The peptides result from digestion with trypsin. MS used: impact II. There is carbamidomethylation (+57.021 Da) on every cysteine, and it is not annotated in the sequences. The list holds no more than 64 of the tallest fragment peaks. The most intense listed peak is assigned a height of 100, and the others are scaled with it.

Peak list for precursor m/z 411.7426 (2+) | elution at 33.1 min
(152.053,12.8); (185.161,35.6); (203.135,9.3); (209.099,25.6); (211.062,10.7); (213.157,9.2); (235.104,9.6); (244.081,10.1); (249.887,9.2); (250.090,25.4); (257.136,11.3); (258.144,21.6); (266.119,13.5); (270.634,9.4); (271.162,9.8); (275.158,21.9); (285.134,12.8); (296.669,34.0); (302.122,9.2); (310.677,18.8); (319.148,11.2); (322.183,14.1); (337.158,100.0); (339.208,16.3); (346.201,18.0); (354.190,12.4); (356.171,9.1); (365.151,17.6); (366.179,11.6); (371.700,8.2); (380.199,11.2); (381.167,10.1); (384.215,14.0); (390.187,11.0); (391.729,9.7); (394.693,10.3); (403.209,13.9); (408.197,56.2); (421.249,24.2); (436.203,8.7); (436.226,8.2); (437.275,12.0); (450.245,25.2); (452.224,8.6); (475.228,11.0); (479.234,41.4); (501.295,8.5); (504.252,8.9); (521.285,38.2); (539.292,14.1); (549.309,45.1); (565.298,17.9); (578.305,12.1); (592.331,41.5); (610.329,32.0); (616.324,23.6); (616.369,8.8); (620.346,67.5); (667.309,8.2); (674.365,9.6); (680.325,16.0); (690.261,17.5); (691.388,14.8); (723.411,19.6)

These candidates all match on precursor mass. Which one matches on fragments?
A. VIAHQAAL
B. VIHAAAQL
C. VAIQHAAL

Option A: VIAHQAAL.

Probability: 99%
Peak annotations:
337.158	internal-AHQ
620.346	b_6
408.197	internal-AHQA
549.309	b_5
185.161	a_2
610.329	y_6
450.245	internal-IAHQ
421.249	b_4
275.158	b_5²⁺
723.411	y_7
310.677	b_6²⁺
346.201	b_7²⁺
691.388	b_7
322.183	internal-IAH
539.292	y_5
674.365	b_7-NH3
203.135	y_2
213.157	b_2